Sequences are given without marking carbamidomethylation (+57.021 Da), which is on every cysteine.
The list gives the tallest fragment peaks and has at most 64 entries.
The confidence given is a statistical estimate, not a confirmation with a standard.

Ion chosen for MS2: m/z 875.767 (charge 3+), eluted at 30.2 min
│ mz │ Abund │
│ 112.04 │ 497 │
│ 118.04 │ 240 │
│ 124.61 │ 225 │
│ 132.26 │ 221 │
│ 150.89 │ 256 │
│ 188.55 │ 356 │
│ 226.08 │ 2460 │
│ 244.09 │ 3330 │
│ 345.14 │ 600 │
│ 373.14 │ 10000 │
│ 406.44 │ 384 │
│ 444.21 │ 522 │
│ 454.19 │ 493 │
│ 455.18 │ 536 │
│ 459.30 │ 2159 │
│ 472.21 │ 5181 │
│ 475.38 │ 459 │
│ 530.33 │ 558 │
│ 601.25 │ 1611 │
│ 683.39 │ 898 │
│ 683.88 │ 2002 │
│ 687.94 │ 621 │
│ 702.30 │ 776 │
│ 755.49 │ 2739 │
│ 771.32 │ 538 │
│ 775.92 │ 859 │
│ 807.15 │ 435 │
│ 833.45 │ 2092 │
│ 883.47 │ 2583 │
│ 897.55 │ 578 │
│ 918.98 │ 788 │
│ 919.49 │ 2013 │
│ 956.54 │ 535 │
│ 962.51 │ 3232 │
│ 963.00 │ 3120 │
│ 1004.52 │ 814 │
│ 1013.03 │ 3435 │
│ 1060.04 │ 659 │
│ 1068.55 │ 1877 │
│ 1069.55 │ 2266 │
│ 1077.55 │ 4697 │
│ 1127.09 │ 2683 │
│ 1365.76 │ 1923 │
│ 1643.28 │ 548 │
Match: (ac)-SNEVETSATNGQPDQQAAPKAPSKK
Estimated confidence: high
Not ruled out: none
Calculated mass: 2624.2678 Da
Explained intensity: 76%
Cleavages seen: 13 of 24
Protein: Disabled homolog 2 (DAB2, P98082)
Position in protein: 2-26
Protein's organism: Homo sapiens
Order not shown by the fragments: S1-N2, T9-N10, G11-Q12, P13-Q16, P19-K20, P22-K25
Peak labels:
459.30 y4
530.33 y5 +A
755.49 y7 +PK
897.55 y9 +AA
1365.76 y13
683.39 y13^2+
775.92 y15^2+ +GQ
883.47 y17^2+ +TN
918.98 y18^2+ +A
962.51 y19^2+ +S
1013.03 y20^2+ +T
1077.55 y21^2+ +E
1127.09 y22^2+ +V
244.09 b2 +(ac)-SN
373.14 b3 +E
472.21 b4 +V
601.25 b5 +E
702.30 b6 +T
1004.52 y20-NH3^2+
1068.55 y21-H2O^2+
226.08 b2-H2O
454.19 b4-H2O
455.18 b4-NH3
771.32 b7-H2O
345.14 a3

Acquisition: This sample is of Homo sapiens origin. The proteins underwent trypsin digestion. Tandem mass spectra were obtained by HCD.